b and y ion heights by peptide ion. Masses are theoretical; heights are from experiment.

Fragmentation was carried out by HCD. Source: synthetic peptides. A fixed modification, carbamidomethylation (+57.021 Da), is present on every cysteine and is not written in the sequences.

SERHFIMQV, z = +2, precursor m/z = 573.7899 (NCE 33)
118.086/8 (y1)
246.145/17 (y2)
255.625/3 (b4++)
329.159/67 (b5++)
373.183/25 (b3)
377.185/9 (y3)
385.701/69 (b6++)
451.221/23 (b7++)
510.242/46 (b4)
515.250/17 (b8++)
657.310/100 (b5)
770.394/99 (b6)
901.435/75 (b7)
930.498/3 (y7)
1029.493/10 (b8)

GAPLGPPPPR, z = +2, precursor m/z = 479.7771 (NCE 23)
226.119/6 (b3)
282.169/8 (y5++)
310.679/1 (y6++)
339.203/5 (b4)
369.224/2 (y3)
396.224/22 (b5)
415.748/100 (y8++)
466.277/3 (y4)
563.330/37 (y5)
620.352/30 (y6)
733.436/4 (y7)
830.488/2 (y8)

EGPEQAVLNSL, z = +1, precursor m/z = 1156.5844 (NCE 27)
284.124/10 (b3)
333.177/4 (y3)
413.167/10 (b4)
446.261/4 (y4)
541.225/19 (b5)
545.329/5 (y5)
612.262/52 (b6)
616.366/6 (y6)
711.331/100 (b7)
744.425/7 (y7)
824.415/60 (b8)
938.458/20 (b9)
970.520/12 (y9)
1025.490/20 (b10)

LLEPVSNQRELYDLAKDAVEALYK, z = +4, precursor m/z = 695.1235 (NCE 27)
147.113/2 (y1)
227.175/40 (b2)
310.176/2 (y2)
356.218/10 (b3)
518.787/1 (y9++)
610.848/5 (y11++)
713.708/1 (y18+++)
742.718/11 (y19+++)
749.893/1 (y13++)
775.741/4 (y20+++)
793.445/1 (y7)
808.092/100 (y21+++)
851.106/71 (y22+++)
888.801/10 (y23+++)
908.472/4 (y8)
1036.567/1 (y9)

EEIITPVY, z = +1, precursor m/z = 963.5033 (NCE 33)
182.081/4 (y1)
259.092/92 (b2)
281.150/21 (y2)
372.177/80 (b3)
378.202/100 (y3)
479.250/44 (y4)
485.261/15 (b4)
586.308/11 (b5)
683.361/3 (b6)

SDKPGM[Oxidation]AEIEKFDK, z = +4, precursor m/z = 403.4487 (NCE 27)
147.113/50 (y1)
203.066/10 (b2)
262.140/10 (y2)
390.219/17 (y6++)
395.194/10 (y10+++)
409.208/27 (y3)
416.679/5 (b8++)
427.545/13 (y11+++)
428.214/8 (b4)
454.740/7 (y7++)
470.243/47 (y12+++)
490.258/20 (y8++)
508.585/24 (y13+++)
537.303/22 (y4)
563.776/7 (y9++)
592.287/12 (y10++)
640.813/100 (y11++)
666.346/21 (y5)
779.430/17 (y6)
979.509/7 (y8)